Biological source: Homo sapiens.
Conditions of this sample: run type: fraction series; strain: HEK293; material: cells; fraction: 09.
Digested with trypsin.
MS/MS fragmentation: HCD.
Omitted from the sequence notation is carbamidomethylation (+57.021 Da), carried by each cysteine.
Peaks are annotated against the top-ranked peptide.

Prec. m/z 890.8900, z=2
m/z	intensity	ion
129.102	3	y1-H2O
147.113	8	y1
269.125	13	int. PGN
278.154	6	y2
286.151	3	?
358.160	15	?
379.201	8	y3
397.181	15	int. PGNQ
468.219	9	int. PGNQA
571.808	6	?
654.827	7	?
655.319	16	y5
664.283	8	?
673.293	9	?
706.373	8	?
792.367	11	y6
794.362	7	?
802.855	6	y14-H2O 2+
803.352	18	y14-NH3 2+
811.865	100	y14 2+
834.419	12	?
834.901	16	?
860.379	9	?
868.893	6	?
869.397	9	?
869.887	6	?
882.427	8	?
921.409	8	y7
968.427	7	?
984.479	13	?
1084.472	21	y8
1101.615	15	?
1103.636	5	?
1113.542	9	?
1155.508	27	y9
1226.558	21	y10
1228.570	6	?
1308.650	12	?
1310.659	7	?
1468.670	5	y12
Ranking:
- [Carbamyl]-NPGNQAAYEHFETMK with an M+1 precursor | medium
- [Carbamyl]-N[Deamidated]PGNQAAYEHFETMK | very low
The 1 Da shift has two readings: isotope or deamidation.
Taxon: Homo sapiens
Precursor neutral mass: 1779.765 Da (M+1 peak)